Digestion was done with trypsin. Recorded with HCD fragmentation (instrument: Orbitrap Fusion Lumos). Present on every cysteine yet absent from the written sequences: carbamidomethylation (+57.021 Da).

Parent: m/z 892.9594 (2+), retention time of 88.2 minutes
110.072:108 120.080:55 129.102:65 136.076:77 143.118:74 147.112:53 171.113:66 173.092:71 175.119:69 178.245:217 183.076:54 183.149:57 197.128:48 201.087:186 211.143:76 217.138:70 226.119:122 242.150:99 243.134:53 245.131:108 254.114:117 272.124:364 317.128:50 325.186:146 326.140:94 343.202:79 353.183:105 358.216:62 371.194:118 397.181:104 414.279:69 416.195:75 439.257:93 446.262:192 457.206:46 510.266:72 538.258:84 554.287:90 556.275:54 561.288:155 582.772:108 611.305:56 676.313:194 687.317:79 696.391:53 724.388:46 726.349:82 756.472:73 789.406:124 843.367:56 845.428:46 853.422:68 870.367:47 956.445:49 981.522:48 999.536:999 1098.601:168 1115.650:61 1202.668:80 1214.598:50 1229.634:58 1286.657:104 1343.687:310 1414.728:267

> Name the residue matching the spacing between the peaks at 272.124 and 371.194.
Between the peaks lies a gap of 99.070, matching valine (V), for which the residue mass is 99.068.

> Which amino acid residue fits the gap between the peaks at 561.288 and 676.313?
The gap is 115.025, which matches aspartate (D), residue mass 115.027.

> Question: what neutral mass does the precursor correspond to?
The value is 1783.904 Da, the product of (m/z − 1.00728) and 2.

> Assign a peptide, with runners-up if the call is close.
EAAVAGGMVPLIDDGLEK, very high

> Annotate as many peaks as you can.
ion	m/z
y1	147.112
y4	446.262
y5	561.288
y6	676.313
y7	789.406
y9	999.536
y10	1098.601
y11	1229.634
y12	1286.657
y13	1343.687
y14	1414.728
b2	201.087
b3	272.124
b4	371.194
b7	556.275
b8	687.317
y1-H2O	129.102
y9-H2O	981.522
b2-H2O	183.076
b3-H2O	254.114
b4-H2O	353.183
b7-H2O	538.258
a2	173.092
AV-CO internal	143.118
AV internal	171.113
PL-CO internal	183.149
VP internal	197.128
PL internal	211.143
AAV internal	242.150
LE internal	243.134
AGGM internal	317.128
PLID internal	439.257
PLIDDG internal	611.305

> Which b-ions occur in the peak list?
b2, b3, b4, b7 and b8.

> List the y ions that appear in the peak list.
y1, y4, y5, y6, y7, y9, y10, y11, y12, y13 and y14.